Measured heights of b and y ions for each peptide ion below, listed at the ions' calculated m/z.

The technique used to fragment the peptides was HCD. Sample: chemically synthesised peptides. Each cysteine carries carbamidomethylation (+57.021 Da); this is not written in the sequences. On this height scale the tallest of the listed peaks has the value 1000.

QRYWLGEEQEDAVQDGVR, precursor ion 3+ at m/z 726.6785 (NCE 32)
175.119: 615 (y1)
285.167: 127 (b2)
331.209: 1000 (y3)
337.185: 82 (y6++)
446.236: 567 (y4)
448.230: 73 (b3)
467.233: 76 (b7++)
531.754: 75 (b8++)
574.294: 861 (y5)
634.310: 423 (b4)
660.304: 129 (b10++)
673.363: 783 (y6)
744.400: 673 (y7)
747.394: 682 (b5)
804.415: 297 (b6)
859.427: 954 (y8)
933.458: 592 (b7)
988.469: 509 (y9)
1062.500: 378 (b8)
1116.528: 165 (y10)
1190.559: 118 (b9)
1434.628: 62 (b11)

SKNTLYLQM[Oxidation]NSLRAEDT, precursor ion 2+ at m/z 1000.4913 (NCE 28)
216.134: 610 (b2)
235.092: 42 (y2)
330.177: 293 (b3)
431.225: 292 (b4)
435.172: 27 (y4)
544.309: 573 (b5)
591.273: 299 (y5)
704.357: 128 (y6)
707.372: 450 (b6)
783.409: 275 (b13++)
791.389: 168 (y7)
818.927: 157 (b14++)
820.456: 398 (b7)
883.449: 408 (b15++)
892.928: 41 (y15++)
905.432: 297 (y8)
940.962: 890 (b16++)
948.515: 189 (b8)
956.975: 108 (y16++)
1052.468: 438 (y9)
1095.550: 58 (b9)
1180.526: 653 (y10)
1209.593: 44 (b10)
1293.610: 794 (y11)
1409.709: 61 (b12)
1456.674: 1000 (y12)
1569.758: 239 (y13)
1670.805: 152 (y14)
1784.848: 168 (y15)

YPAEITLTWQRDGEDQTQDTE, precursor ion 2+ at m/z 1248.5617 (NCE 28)
148.060: 146 (y1)
261.123: 435 (b2)
332.160: 361 (b3)
461.203: 1000 (b4)
492.194: 364 (y4)
574.287: 761 (b5)
593.241: 205 (y5)
675.335: 415 (b6)
788.419: 321 (b7)
889.467: 169 (b8)
1002.969: 177 (b17++)
1066.998: 320 (b18++)
1124.511: 872 (b19++)
1167.030: 328 (y20++)
1175.035: 299 (b20++)
1203.604: 130 (b10)
1293.519: 556 (y11)
1359.706: 211 (b11)
1421.578: 269 (y12)
1474.733: 234 (b12)
1607.657: 503 (y13)
1660.797: 163 (b14)
1708.704: 658 (y14)
1775.823: 233 (b15)
1821.789: 236 (y15)

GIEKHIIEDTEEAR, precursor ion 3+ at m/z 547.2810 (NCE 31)
171.113: 209 (b2)
175.119: 150 (y1)
246.156: 300 (y2)
283.158: 26 (b5++)
303.148: 26 (y5++)
339.700: 136 (b6++)
375.199: 262 (y3)
396.242: 104 (b7++)
428.250: 27 (b4)
460.764: 74 (b8++)
481.725: 25 (y8++)
504.241: 252 (y4)
518.277: 185 (b9++)
565.309: 320 (b5)
605.289: 482 (y5)
606.796: 225 (y10++)
670.844: 100 (y11++)
678.393: 552 (b6)
720.316: 662 (y6)
735.365: 270 (y12++)
791.477: 91 (b7)
849.358: 1000 (y7)
920.520: 32 (b8)
962.443: 398 (y8)
1035.547: 33 (b9)
1075.527: 124 (y9)

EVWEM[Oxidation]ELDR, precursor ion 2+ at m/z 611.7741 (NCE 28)
175.119: 156 (y1)
229.118: 203 (b2)
290.146: 208 (y2)
340.158: 16 (y5++)
403.230: 148 (y3)
404.679: 39 (y6++)
415.198: 58 (b3)
497.719: 1000 (y7++)
532.273: 284 (y4)
544.240: 24 (b4)
547.253: 33 (y8++)
679.308: 603 (y5)
691.276: 21 (b5)
808.351: 664 (y6)
820.318: 23 (b6)
994.430: 693 (y7)

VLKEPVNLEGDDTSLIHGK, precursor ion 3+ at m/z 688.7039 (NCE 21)
147.113: 121 (y1)
204.134: 309 (y2)
213.160: 371 (b2)
341.193: 374 (y3)
341.255: 155 (b3)
378.224: 130 (y7++)
390.734: 134 (b7++)
435.738: 83 (y8++)
447.276: 272 (b8++)
454.277: 173 (y4)
470.297: 286 (b4)
493.251: 57 (y9++)
511.798: 337 (b9++)
521.762: 342 (y10++)
540.308: 62 (b10++)
567.361: 81 (y5)
586.283: 191 (y11++)
597.822: 100 (b11++)
642.825: 178 (y12++)
654.393: 190 (y6)
655.335: 169 (b12++)
666.419: 125 (b6)
699.847: 201 (y13++)
705.859: 84 (b13++)
749.375: 52 (b14++)
749.381: 52 (y14++)
755.441: 167 (y7)
780.461: 190 (b7)
797.907: 774 (y15++)
805.917: 94 (b15++)
862.429: 669 (y16++)
870.468: 130 (y8)
893.545: 65 (b8)
926.476: 1000 (y17++)
930.989: 276 (b17++)
983.018: 56 (y18++)
985.495: 188 (y9)
1022.588: 88 (b9)
1042.516: 633 (y10)
1171.559: 286 (y11)
1194.636: 67 (b11)

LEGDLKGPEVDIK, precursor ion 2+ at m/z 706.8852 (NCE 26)
147.113: 324 (y1)
243.134: 273 (b2)
260.197: 1000 (y2)
300.155: 38 (b3)
375.224: 170 (y3)
415.182: 350 (b4)
443.256: 29 (y8++)
474.292: 125 (y4)
499.798: 124 (y9++)
528.266: 182 (b5)
557.311: 42 (y10++)
577.290: 183 (b11++)
585.822: 546 (y11++)
633.832: 38 (b12++)
650.343: 301 (y12++)
656.361: 180 (b6)
700.388: 96 (y6)
713.383: 96 (b7)
757.409: 728 (y7)
885.504: 365 (y8)
939.478: 90 (b9)
998.588: 256 (y9)
1038.547: 133 (b10)
1153.573: 891 (b11)
1170.636: 156 (y11)
1266.658: 207 (b12)

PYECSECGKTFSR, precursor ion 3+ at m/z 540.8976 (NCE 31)
175.119: 71 (y1)
261.123: 225 (b2)
262.151: 69 (y2)
319.685: 18 (y5++)
348.195: 24 (y6++)
390.166: 101 (b3)
409.219: 111 (y3)
428.211: 188 (y7++)
492.732: 26 (y8++)
510.267: 351 (y4)
536.248: 170 (y9++)
550.197: 40 (b4)
616.263: 575 (y10++)
637.229: 25 (b5)
638.362: 63 (y5)
680.785: 914 (y11++)
695.383: 195 (y6)
762.316: 1000 (y12++)
766.271: 34 (b6)
855.414: 172 (y7)
984.457: 73 (y8)
1071.489: 128 (y9)
1231.519: 58 (y10)

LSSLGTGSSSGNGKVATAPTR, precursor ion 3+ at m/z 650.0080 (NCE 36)
175.119: 205 (y1)
201.123: 437 (b2)
288.155: 143 (b3)
373.219: 466 (y3)
444.257: 362 (y4)
507.788: 44 (y10++)
536.299: 74 (y11++)
545.304: 454 (y5)
579.815: 172 (y12++)
616.330: 1000 (b7)
616.341: 1000 (y6)
623.331: 240 (y13++)
666.841: 235 (b15++)
666.847: 235 (y14++)
695.358: 499 (y15++)
715.410: 863 (y7)
745.882: 315 (y16++)
774.392: 869 (y17++)
830.934: 141 (y18++)
843.505: 154 (y8)
874.450: 99 (y19++)
900.526: 363 (y9)
917.966: 71 (y20++)
1014.569: 132 (y10)
1071.591: 284 (y11)
1158.623: 286 (y12)
1245.655: 172 (y13)
1332.675: 69 (b15)
1332.687: 69 (y14)
1389.708: 81 (y15)
1490.756: 23 (y16)
1547.777: 29 (y17)

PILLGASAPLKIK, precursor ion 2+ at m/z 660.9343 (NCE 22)
147.113: 214 (y1)
211.144: 281 (b2)
260.197: 100 (y2)
324.228: 559 (b3)
437.312: 431 (b4)
555.866: 504 (y11++)
565.371: 200 (b6)
598.429: 178 (y5)
669.466: 198 (y6)
723.440: 84 (b8)
756.498: 287 (y7)
827.535: 218 (y8)
884.556: 1000 (y9)
997.640: 368 (y10)
1110.724: 320 (y11)

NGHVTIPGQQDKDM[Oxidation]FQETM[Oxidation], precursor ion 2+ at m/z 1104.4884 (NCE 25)
267.101: 76 (y2)
309.131: 302 (b3)
408.199: 358 (b4)
509.247: 415 (b5)
524.202: 54 (y4)
622.331: 1000 (b6)
818.306: 53 (y6)
906.920: 129 (b16++)
971.442: 306 (b17++)
1018.956: 221 (y17++)
1021.965: 250 (b18++)
1032.522: 61 (b10)
1061.428: 88 (y8)
1147.549: 100 (b11)
1275.644: 63 (b12)
1586.646: 753 (y13)
1800.778: 67 (y15)